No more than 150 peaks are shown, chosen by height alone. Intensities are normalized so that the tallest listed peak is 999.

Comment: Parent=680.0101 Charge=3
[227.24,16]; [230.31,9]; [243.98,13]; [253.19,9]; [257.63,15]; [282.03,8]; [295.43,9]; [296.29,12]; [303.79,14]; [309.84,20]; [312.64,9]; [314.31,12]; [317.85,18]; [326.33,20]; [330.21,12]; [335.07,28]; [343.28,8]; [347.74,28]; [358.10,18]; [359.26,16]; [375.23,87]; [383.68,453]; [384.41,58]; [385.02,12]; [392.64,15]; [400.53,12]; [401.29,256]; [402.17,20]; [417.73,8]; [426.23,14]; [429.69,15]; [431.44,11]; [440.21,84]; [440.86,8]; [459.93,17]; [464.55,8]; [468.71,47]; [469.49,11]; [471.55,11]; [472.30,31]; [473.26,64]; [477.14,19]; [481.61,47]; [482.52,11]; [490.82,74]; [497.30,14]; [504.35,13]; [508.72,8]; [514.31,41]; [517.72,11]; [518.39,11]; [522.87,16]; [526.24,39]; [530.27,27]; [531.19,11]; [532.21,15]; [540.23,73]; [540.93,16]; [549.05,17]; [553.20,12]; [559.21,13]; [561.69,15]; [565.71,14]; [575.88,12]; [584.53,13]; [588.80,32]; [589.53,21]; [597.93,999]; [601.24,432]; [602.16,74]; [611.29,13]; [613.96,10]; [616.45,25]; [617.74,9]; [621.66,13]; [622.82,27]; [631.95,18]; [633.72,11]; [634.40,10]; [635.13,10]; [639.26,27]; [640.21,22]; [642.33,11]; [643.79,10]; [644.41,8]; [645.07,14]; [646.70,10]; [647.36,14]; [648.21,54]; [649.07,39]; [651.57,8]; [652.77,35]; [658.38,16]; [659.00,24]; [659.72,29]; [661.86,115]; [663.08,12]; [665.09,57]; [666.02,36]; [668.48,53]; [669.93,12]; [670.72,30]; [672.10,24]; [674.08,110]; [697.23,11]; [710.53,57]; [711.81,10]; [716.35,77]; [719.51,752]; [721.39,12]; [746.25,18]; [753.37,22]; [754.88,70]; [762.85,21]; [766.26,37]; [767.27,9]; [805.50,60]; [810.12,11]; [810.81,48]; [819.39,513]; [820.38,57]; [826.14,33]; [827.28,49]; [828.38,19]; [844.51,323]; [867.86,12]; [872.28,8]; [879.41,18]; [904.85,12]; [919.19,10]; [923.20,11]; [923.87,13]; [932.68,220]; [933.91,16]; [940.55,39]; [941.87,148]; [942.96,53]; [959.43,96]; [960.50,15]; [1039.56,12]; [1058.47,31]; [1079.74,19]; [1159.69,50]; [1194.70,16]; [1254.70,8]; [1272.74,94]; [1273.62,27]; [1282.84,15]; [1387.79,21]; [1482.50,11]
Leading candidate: [+229.1629]-QRHDLTVDQDAEPER
How sure: 0.99
Modifications: a TMT 6/10/11-plex tag on the N-terminus; Elemental formula: C81[13C]4H137N26[15N]O31; Mass error: +0.3 ppm; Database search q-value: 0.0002; Protein: Small nuclear ribonucleoprotein component (PAPYR_3939, A0ABQ8UKZ9); Location: 106-120; Measured neutral mass: 2037.008 Da; Residues the ladder does not order: Q1-R2, P13-E14
Assigned peaks: y3 401.29; y4 530.27; y5 601.24; y6 716.35; y7 844.51; y8 959.43; y9 1058.47; y10 1159.69; y11 1272.74; y12 1387.79; y13²⁺ 762.85; b2 514.31; b4²⁺ 383.68; b5²⁺ 440.21; b6²⁺ 490.82; b8²⁺ 597.93; b9²⁺ 661.86; b10²⁺ 719.51; b12²⁺ 819.39; b14²⁺ 932.68; precursor-H2O³⁺ 674.08; y3 iso1 402.17; y4 iso1 531.19; y5 iso1 602.16; y8 iso1 960.50; y11 iso1 1273.62

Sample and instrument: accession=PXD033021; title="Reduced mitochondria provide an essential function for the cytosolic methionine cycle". The specimen is from Paratrimastix pyriformis. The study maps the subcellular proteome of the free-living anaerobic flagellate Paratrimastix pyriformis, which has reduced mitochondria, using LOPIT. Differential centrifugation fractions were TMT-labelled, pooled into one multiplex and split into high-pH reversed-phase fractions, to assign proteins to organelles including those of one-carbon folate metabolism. Experimental condition: material: cells; tmt channels: differential centrifugation subcellular fractions (LOPIT). Protease used: trypsin. Spectra were recorded on Orbitrap Fusion using CID fragmentation. Expect fragment mass errors of up to 0.5 m/z.